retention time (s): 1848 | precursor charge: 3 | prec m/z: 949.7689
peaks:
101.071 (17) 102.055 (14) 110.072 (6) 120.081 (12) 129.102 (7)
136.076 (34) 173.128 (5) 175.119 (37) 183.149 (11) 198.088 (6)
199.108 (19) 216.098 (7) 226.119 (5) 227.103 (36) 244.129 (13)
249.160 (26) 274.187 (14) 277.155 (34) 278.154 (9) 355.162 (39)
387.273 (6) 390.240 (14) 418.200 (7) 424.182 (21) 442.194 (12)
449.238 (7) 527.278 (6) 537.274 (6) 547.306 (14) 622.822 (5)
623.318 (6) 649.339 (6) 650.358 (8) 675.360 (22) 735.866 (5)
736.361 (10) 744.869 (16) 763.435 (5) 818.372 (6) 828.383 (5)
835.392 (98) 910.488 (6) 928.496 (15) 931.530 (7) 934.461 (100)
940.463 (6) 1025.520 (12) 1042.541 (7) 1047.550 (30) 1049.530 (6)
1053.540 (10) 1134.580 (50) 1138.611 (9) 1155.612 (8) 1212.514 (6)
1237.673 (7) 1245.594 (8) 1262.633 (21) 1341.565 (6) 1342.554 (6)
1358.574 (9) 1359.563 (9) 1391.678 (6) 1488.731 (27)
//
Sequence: YLLFC(+57.02)MEN(+0.98)SAEPEQSLVC(+57.02)QC(+57.02)LVR, 0.55; else YLLFC(+57.02)MENSAEPEQSLVC(+57.02)QC(+57.02)LVR at M+1, 0.40
The 1 Da shift has two readings: isotope or deamidation.
What each peak is, assuming the first: 934.46 -> y7, 835.39 -> y6, 1134.58 -> y9, 355.16 -> int. PEQ, 175.12 -> y1, 227.10 -> int. EP, 277.16 -> b2, 136.08 -> imm Y, 1047.55 -> y8, 1488.73 -> y12, 249.16 -> a2, 675.36 -> y5, 1262.63 -> y10, 199.11 -> int. EP-CO, 101.07 -> imm Q, 744.87 -> y12++, 547.31 -> y4, 274.19 -> y2, 102.06 -> imm E, 390.24 -> b3, 442.19 -> int. PEQS, 120.08 -> imm F, 736.36 -> y12-NH3++, 1359.56 -> b11, 216.10 -> int. QS, 418.20 -> y6++, 1212.51 -> b10-H2O, 387.27 -> y3, 1391.68 -> y11, 818.37 -> y6-NH3, 1341.57 -> b11-H2O, 198.09 -> int. QS-H2O, 623.32 -> y10-H2O++ isotope, 622.82 -> y10-H2O++, 735.87 -> y12-H2O++, 828.38 -> b6

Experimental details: The protease here was trypsin. Run on Orbitrap Exploris 480.